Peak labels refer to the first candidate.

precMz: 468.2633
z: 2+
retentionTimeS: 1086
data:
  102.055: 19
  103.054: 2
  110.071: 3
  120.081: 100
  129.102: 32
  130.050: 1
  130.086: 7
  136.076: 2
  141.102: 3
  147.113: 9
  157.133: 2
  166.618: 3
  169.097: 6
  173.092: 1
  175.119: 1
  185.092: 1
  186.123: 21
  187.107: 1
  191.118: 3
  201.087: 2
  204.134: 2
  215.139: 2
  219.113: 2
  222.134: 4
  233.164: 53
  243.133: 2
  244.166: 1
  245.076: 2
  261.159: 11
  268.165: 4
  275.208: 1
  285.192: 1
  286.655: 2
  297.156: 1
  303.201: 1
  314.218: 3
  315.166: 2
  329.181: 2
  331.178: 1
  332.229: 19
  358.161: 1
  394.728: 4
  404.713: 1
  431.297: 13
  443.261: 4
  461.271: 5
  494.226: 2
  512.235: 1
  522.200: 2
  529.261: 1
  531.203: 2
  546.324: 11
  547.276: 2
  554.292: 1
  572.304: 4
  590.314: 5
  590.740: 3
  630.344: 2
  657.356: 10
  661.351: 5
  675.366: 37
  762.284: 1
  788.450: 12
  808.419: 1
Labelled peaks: {"147.113": "y1 +K", "332.229": "y2 +K[+57.0215]", "431.297": "y3 +V", "546.324": "y4 +D", "675.366": "y5 +E", "788.450": "y6 +L", "394.728": "y6^2", "261.159": "b2 +FL", "129.102": "y1-H2O", "130.086": "y1-NH3", "314.218": "y2-H2O", "657.356": "y5-H2O", "329.181": "y5-H2O^2", "233.164": "a2", "215.139": "int LE-CO", "243.133": "int LE", "245.076": "int ED", "285.192": "int VK[+57.0215]", "358.161": "int LED", "529.261": "int EDVK[+57.0215]", "102.055": "immonium E", "120.081": "immonium F"}
Call: FLEDVK[+57.0215]K
Est. probability: 75%
Other contenders: nothing close
Measured neutral mass: 934.512 Da

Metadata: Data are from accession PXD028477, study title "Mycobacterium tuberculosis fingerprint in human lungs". Species in the dataset: Homo sapiens and Mycobacterium tuberculosis H37Rv. Sample conditions: material: exhaled breath condensate; extract: total protein, trypsin digest. The digestion used trypsin. Which instrument? Q Exactive HF-X.